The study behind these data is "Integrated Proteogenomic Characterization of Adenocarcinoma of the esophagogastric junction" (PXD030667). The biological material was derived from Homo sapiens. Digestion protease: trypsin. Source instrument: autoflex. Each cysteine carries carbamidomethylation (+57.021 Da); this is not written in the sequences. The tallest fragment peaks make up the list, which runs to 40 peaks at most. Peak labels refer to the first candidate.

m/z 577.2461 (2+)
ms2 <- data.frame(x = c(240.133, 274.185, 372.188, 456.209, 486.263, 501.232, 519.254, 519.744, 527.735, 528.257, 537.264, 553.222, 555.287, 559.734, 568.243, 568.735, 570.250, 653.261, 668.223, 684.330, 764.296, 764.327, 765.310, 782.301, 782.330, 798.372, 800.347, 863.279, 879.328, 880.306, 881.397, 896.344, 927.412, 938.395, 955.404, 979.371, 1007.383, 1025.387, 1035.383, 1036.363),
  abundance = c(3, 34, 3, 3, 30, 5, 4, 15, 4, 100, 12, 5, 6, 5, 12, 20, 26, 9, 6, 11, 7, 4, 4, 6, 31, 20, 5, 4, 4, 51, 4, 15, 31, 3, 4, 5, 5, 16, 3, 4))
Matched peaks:
b2-H2O	240.133
y2	274.185
b3	372.188
y4	486.263
b4	501.232
parent-H3PO4(2+)	528.257
y5-H3PO4	555.287
parent-H2O(2+)	568.243
parent-NH3(2+)	568.735
b5-H3PO4	570.250
y5	653.261
b5	668.223
y6-H3PO4	684.330
y6-H2O	764.296
y6	782.301
b7-H3PO4	782.330
y7-H3PO4	798.372
b7-NH3	863.279
b7	880.306
b8-H3PO4	881.397
y7	896.344
y8-H3PO4	927.412
b8	979.371
y8-H2O	1007.383
y8	1025.387
Rank 1: KENES[Phospho]PDVR (prob. 99%)
Molecular formula: C43H73N14O21P
Mass error: -3.1 ppm
Explained intensity: 86%
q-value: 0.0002
From protein: THO complex subunit 1 (THOC1, Q96FV9)
Observed mass: 1152.478 Da
Peptide ends: one end was not made by the enzyme
Residues the ladder does not order: P6-D7